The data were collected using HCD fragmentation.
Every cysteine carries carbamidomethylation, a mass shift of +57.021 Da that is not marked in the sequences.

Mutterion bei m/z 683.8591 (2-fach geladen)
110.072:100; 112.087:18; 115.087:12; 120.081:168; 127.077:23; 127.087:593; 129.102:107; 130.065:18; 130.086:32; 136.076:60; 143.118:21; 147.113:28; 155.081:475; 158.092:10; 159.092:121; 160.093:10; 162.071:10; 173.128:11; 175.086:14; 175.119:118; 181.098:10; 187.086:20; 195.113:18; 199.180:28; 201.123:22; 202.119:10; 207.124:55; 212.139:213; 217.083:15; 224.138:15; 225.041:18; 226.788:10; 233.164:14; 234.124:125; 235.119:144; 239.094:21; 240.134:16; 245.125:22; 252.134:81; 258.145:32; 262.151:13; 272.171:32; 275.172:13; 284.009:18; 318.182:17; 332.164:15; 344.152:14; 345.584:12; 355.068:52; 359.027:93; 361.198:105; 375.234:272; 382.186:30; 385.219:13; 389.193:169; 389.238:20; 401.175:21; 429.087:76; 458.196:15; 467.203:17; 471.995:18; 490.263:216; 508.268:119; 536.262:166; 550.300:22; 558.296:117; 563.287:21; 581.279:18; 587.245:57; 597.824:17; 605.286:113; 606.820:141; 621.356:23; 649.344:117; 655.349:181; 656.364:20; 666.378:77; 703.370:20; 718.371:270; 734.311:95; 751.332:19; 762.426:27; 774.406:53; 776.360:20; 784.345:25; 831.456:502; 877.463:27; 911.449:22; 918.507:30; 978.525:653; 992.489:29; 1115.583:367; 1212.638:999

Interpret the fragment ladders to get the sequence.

The precursor appears at m/z 683.8591 with charge 2+; its neutral mass is 1365.704 Da.

The y-ion series, read from the C-terminus, with a start of 19.018 (water plus a proton):
y1 175.119: +156.101 = R
y2 262.151: +87.032 = S
y3 375.234: +113.083 = L/I
y4 490.263: +115.029 = D
y5 605.286: +115.023 = D
y6 718.371: +113.085 = L/I
y7 831.456: +113.085 = L/I
y8 978.525: +147.069 = F
y9 1115.583: +137.058 = H
y10 1212.638: +97.055 = P
Between the last y ion and the whole peptide (MH+): 154.07 = perhaps G + P (order unknown)

The b series goes from the N-terminus, and its starting value is a proton (1.007):
b2 155.081: +154.074 = perhaps G + P (order unknown)
b3 252.134: +97.053 = P
b4 389.193: +137.059 = H
b5 536.262: +147.069 = F
b6 649.344: +113.082 = L/I
b7 762.426: +113.082 = L/I
b8 877.463: +115.037 = D
b9 992.489: +115.026 = D
End of the b ladder to MH+ - H2O: 356.21 = an unassigned stretch

Reading, N- to C-terminus: <154.074>PHFLLDDLSR (unresolved stretches are given as masses). Each L may be isoleucine.

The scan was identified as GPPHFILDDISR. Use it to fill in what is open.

154.074 = GP (calculated 154.074)
Whole peptide: calculated 1365.704 Da, measured 1365.704.

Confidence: 99%
Marked peaks: 110.072 immonium H, 112.087 immonium R-NH3, 120.081 immonium F, 127.087 a2, 155.081 b2, 158.092 y1-NH3, 173.128 IS-CO internal, 175.119 y1, 195.113 PP internal, 201.123 IS internal, 207.124 PH-CO internal, 224.138 a3, 234.124 b3-H2O, 235.119 PH internal, 245.125 y2-NH3, 252.134 b3, 262.151 y2, 361.198 a4, 375.234 y3, 382.186 PHF internal, 389.193 b4, 490.263 y4, 508.268 a5, 536.262 b5, 558.296 y9²⁺, 605.286 y5, 606.820 y10²⁺, 649.344 b6, 655.349 y11²⁺, 718.371 y6, 762.426 b7, 831.456 y7, 877.463 b8, 978.525 y8, 992.489 b9, 1115.583 y9, 1212.638 y10